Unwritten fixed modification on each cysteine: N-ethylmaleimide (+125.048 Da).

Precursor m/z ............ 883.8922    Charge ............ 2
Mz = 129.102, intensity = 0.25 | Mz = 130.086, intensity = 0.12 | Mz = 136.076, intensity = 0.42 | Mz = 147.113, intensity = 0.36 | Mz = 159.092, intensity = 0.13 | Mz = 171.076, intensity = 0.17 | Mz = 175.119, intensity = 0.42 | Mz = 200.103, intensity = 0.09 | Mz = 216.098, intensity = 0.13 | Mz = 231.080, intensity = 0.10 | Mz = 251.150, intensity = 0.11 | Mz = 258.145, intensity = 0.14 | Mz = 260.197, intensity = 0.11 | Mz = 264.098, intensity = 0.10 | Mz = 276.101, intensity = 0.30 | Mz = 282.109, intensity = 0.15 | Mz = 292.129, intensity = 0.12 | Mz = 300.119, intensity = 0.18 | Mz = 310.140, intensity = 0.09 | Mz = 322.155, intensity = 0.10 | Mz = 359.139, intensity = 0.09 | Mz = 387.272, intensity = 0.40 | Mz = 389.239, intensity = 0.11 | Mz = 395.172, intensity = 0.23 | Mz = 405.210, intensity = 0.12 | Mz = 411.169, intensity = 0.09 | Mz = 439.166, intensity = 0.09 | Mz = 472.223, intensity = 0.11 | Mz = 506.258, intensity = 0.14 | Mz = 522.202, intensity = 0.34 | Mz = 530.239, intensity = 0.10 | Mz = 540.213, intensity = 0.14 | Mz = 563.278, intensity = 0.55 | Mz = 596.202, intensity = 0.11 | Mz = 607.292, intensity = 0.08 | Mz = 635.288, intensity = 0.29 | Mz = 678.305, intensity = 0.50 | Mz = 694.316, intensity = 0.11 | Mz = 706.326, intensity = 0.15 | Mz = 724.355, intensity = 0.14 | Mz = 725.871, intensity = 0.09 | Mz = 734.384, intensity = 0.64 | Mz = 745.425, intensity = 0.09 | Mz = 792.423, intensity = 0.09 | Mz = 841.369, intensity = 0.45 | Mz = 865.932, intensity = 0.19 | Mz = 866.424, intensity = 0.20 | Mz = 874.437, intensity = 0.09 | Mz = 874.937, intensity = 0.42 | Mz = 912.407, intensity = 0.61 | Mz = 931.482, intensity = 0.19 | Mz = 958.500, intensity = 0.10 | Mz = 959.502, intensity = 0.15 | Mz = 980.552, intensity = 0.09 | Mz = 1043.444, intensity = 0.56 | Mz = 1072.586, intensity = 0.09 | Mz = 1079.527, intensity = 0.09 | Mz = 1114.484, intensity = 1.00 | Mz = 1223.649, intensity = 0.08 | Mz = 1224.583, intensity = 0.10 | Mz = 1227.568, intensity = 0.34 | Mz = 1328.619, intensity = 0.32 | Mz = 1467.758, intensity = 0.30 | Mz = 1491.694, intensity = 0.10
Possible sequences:
#1 SGMYTIAMAYN[+0.9840]GTGSNK (prob. 99%)
Monoisotopic mass: 1765.7651 Da
Mass error: +2.7 ppm
Backbone bonds with an ion: 12 of 16
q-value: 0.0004
Residues the ladder does not order: S1-M3, G14-N16
Fragment annotation:
m/z 147.113: y1 +K
m/z 405.210: y4 +GSN
m/z 506.258: y5 +T
m/z 563.278: y6 +G
m/z 678.305: y7 +N[+0.9840]
m/z 841.369: y8 +Y
m/z 912.407: y9 +A
m/z 1043.444: y10 +M
m/z 1114.484: y11 +A
m/z 1227.568: y12 +I
m/z 1328.619: y13 +T
m/z 276.101: b3 +SGM
m/z 439.166: b4 +Y
m/z 540.213: b5 +T
m/z 129.102: y1-H2O
m/z 130.086: y1-NH3
m/z 522.202: b5-H2O
m/z 635.288: b6-H2O
m/z 706.326: b7-H2O
m/z 411.169: a4
m/z 216.098: int GTG
m/z 136.076: Y immonium

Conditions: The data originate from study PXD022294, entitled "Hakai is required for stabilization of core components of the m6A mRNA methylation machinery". Organism of origin: Drosophila melanogaster. Sample conditions: strain: S2R+; material: cells; genotype: control knockdown (lacZ dsRNA). The proteins were cleaved with trypsin. Acquired on Q Exactive Plus with HCD.